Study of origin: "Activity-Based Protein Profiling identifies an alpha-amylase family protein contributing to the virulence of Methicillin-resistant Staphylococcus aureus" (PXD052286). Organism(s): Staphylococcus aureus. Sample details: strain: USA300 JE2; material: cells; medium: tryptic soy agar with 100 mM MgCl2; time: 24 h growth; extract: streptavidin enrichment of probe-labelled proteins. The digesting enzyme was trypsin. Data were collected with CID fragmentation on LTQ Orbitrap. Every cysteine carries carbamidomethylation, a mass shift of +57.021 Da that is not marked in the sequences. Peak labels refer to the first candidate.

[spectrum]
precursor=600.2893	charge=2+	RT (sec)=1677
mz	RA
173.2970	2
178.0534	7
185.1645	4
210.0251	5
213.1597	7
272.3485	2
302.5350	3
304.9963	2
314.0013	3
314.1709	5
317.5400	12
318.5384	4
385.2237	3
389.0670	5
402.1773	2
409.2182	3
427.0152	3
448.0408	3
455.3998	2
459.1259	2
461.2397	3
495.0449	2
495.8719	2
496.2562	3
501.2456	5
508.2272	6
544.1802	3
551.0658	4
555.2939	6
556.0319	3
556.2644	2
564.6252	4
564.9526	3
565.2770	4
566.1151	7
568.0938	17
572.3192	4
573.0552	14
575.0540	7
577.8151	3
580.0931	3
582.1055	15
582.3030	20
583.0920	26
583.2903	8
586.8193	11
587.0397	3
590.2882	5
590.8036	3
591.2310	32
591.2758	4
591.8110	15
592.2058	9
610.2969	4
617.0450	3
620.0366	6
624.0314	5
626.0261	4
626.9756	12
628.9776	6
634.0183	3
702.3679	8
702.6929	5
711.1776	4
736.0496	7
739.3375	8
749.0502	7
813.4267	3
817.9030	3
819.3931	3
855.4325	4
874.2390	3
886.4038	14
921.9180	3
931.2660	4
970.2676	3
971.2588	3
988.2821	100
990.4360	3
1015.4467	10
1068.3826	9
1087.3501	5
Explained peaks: 409.2182 (y3); 496.2562 (y4); 610.2969 (y5); 739.3375 (y6); 886.4038 (y7); 1015.4467 (y8); 508.2272 (y8^2+); 314.1709 (b3); 461.2397 (b4); 590.2882 (b5)
Matches:
#1 AIEFENSSFR (0.90)
Chemical formula: C53H78N14O18 | Intensity explained: 10% | Bond coverage: 6 of 9 | Taxon: Staphylococcus aureus